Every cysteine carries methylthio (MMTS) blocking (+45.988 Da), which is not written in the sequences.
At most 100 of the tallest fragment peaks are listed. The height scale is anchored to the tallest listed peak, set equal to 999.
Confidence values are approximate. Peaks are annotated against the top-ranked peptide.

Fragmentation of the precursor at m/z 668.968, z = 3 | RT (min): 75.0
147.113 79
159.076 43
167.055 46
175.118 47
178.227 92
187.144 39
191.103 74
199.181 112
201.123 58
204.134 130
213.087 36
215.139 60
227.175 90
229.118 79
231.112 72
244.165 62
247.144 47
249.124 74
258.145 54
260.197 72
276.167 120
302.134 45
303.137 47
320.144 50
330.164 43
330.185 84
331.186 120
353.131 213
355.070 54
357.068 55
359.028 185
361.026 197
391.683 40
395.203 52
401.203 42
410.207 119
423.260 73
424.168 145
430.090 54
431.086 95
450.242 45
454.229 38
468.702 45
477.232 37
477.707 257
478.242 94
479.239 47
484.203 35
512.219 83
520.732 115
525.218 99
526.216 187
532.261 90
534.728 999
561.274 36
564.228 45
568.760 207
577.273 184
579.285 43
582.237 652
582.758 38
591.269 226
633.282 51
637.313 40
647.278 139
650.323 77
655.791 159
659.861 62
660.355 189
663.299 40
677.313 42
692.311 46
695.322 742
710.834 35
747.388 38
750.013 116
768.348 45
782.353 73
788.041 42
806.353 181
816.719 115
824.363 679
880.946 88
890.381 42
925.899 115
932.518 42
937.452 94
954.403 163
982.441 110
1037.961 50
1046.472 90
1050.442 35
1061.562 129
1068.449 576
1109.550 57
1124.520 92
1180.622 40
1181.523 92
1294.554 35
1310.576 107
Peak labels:
- y1 +K, 147.113
- y2 +G, 204.134
- y3 +C, 353.131
- y4 +A, 424.168
- y5 +T, 525.218
- y6 +G, 582.237
- y8 +EL, 824.363
- y9 +I, 937.452
- b2 +TG, 159.076
- b3 +V, 258.145
- b4 +H, 395.203
- b5 +H, 532.261
- b6 +Y, 695.322
- b7 +S, 782.353
- b7^2, 391.683
- b9 +GN[Deamidated], 954.403
- b9^2, 477.707
- b10 +N, 1068.449
- b10^2, 534.728
- b11 +I, 1181.523
- b11^2, 591.269
- b12 +E, 1310.576
- b12^2, 655.791
- y6-H2O, 564.228
- y8-H2O, 806.353
- b6-H2O, 677.313
- b9-H2O^2, 468.702
- b10-H2O, 1050.442
- b10-NH3^2, 526.216
- b11-NH3^2, 582.758
- b12-NH3^2, 647.278
- precursor-NH3^3, 663.299
- int(ELGT), 401.203
What it could be:
* TGVHHYSGN[Deamidated]NIELGTACGK - fairly confident, 95%
Molecular formula: C83H129N25O29S2; Intensity explained: 56%; Bonds covered: 16 of 18

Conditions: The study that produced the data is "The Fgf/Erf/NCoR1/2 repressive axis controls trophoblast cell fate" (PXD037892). Organism(s): Mus musculus. Experimental condition: strain: TSGFP trophoblast stem cell line; material: trophoblast stem cells; genotype: Tbl1x-3xFlag overexpression; treatment: PD0325901; dose: 3 µM; extract: anti-FLAG co-immunoprecipitation of nuclear extract, on-bead digest; method: Orbitrap Fusion Lumos. Proteins were cut into peptides with trypsin. Fragmentation by HCD.